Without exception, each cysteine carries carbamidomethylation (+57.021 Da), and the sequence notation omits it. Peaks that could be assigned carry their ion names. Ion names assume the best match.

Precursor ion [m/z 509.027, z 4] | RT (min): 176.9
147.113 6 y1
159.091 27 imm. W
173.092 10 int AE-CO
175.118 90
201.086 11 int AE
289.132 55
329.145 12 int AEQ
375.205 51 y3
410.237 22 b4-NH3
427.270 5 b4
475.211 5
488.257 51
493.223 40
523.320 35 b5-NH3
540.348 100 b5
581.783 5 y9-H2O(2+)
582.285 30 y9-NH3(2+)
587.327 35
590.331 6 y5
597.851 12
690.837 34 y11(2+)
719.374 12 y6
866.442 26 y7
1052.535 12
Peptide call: KLANLLAEQWFESKPMK
Est. probability: 99%
Other possibilities: none in contention
Formula: C94H149N23O25S | Matched intensity: 57% | Bond coverage: 8 of 16 | Source protein: Oxidoreductase with FAD/NAD(P)-binding domain (yhiN, Q88D74) | Position in protein: 290-306 | Precursor neutral mass: 2032.079 Da | Stretches of unproven order: K1-N4, A7-W10, S13-K14, P15-M16

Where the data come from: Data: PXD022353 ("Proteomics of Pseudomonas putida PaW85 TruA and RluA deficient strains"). Organism of origin: Pseudomonas putida KT2440. Recorded for this sample: strain: PaW85 (KT2440 isogenic); material: whole cells; genotype: wild type; medium: M9 glucose + casamino acids; time: mid-log phase. The sample was digested using trypsin. MS instrument: LTQ Orbitrap XL.